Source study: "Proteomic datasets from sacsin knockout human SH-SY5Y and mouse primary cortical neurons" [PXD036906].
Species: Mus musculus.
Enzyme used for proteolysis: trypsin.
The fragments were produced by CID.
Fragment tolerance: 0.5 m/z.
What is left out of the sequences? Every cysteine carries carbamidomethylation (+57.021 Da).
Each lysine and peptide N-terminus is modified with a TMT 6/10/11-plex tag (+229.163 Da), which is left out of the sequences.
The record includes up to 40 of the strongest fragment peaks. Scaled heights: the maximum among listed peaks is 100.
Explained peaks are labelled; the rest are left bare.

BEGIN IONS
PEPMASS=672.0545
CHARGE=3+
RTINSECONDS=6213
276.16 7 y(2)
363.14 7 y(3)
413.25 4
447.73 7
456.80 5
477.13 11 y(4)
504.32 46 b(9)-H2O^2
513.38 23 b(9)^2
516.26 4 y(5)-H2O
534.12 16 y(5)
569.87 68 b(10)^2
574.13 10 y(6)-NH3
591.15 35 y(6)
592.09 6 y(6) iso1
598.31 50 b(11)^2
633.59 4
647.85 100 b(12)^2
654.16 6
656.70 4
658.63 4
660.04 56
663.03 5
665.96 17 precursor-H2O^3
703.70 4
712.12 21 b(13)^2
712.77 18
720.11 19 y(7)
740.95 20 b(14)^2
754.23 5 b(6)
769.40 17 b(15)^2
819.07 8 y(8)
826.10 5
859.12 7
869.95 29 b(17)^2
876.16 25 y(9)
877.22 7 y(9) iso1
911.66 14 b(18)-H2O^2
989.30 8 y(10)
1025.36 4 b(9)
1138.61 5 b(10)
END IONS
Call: GGILAIASLIGVEGGNSTR
Probability: 99%
Mods: only the fixed ones | Chemical formula: C84[13C]4H153N24[15N]O28 | Theoretical neutral mass: 2013.1421 Da | Precursor error: -0.2 ppm | Matched intensity: 82% | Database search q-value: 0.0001 | Organism: Mus musculus | Measured neutral mass: 2013.142 Da